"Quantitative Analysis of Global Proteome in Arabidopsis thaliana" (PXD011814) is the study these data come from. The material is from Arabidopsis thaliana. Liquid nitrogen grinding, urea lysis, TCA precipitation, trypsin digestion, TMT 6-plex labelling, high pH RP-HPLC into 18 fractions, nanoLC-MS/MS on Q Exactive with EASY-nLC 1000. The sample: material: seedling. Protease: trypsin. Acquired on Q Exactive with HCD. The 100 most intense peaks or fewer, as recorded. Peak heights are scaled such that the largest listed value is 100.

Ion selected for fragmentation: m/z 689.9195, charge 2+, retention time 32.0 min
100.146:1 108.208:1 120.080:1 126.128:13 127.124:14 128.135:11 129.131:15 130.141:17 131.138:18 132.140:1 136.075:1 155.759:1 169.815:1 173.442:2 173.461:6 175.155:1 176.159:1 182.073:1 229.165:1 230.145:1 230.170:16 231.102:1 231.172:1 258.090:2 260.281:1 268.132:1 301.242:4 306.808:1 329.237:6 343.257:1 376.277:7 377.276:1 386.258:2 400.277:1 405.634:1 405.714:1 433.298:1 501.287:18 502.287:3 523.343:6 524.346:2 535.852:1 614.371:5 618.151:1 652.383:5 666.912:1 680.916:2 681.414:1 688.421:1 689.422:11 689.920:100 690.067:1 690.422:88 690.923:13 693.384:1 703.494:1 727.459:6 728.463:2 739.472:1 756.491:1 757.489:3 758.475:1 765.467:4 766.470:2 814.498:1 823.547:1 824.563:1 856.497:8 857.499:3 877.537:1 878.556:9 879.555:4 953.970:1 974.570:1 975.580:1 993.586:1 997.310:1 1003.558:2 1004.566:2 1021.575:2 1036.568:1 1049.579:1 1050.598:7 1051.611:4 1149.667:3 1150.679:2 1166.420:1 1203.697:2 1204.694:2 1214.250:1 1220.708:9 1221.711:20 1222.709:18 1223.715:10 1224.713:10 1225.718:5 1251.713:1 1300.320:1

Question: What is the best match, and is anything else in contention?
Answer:
1. (+229.16)-VGDILEFK(+229.16), probability 99%

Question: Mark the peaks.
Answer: 376.277 y_1, 523.343 y_2, 652.383 y_3, 765.467 y_4, 878.556 y_5, 993.586 y_6, 1050.598 y_7, 329.237 b_1, 386.258 b_2, 501.287 b_3, 614.371 b_4, 727.459 b_5, 856.497 b_6, 1003.558 b_7, 301.242 a_1, 680.916 precursor-18^2, 689.920 precursor^2, 120.080 Imm-F, 230.170 cleaved tag, 126.128 reporter ion, 127.124 reporter ion, 128.135 reporter ion, 129.131 reporter ion, 130.141 reporter ion, 131.138 reporter ion, 132.140 reporter ion iso1, 231.172 cleaved tag iso1, 502.287 b_3 iso1, 524.346 y_2 iso1, 681.414 precursor-18^2 iso1, 690.422 precursor^2 iso1, 690.923 precursor^2 iso2, 728.463 b_5 iso1, 766.470 y_4 iso1, 857.499 b_6 iso1, 879.555 y_5 iso1, 1004.566 b_7 iso1, 1051.611 y_7 iso1

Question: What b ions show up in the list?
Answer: b1, b2, b3, b4, b5, b6 and b7.

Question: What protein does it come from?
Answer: Uclacyanin-2 (At2g44790, O80517), residues 53 to 60 (other genes whose proteins hold it: 2).